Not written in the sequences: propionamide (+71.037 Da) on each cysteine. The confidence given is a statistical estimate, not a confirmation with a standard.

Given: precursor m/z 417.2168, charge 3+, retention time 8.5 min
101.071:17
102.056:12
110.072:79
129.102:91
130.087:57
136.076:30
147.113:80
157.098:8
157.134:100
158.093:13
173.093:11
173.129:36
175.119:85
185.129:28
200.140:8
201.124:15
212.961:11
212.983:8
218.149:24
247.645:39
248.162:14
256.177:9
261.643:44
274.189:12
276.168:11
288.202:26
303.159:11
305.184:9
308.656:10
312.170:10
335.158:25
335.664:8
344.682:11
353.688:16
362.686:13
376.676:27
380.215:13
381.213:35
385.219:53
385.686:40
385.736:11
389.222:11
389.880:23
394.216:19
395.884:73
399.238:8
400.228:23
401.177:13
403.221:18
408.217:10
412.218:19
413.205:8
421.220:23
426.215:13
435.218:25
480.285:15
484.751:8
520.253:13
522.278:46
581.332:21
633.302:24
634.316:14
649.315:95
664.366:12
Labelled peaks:
  129.10 y1-H2O
  147.11 y1
  110.07 Imm-H
  395.88 p-CH4SO^3
  130.09 y1-NH3
  385.22 b3
  522.28 b4
  261.64 b4^2
  385.69 b6^2
  381.21 y3
  136.08 Imm-Y
  376.68 b6-H2O^2
  435.22 b7^2
  335.16 b5^2
  218.15 y2
  581.33 y5
  480.29 y4
  201.12 y2-NH3
  426.22 b7-H2O^2
  664.37 y6-CH4SO
  102.06 Imm-E
  256.18 b2
  200.14 y2-H2O
Potential peptides:
- RVEHM[+15.9949]TVYAK (prob. 0.99)
Mods: oxidation on M5; Molecular formula: C54H88N16O16S; Calculated monoisotopic mass: 1248.6285 Da; Precursor mass error: +0.1 ppm; Explained intensity: 49%; Bonds covered: 8 of 9; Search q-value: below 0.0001; Protein's organism: Bos taurus; Measured neutral mass: 1248.629 Da; Order taken from the database: R1-V2

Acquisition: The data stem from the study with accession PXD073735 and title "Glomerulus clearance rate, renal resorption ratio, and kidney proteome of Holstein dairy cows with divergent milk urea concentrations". In terms of species, the sample is from Bos taurus. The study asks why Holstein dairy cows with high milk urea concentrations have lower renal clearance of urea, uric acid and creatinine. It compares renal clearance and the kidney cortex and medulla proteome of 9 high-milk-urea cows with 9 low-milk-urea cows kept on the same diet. Sample conditions: strain: German Holstein; material: kidney cortex and medulla; medium: total mixed ration, 15% crude protein. Proteolytic enzyme: trypsin. Tandem mass spectra were obtained on Q Exactive HF.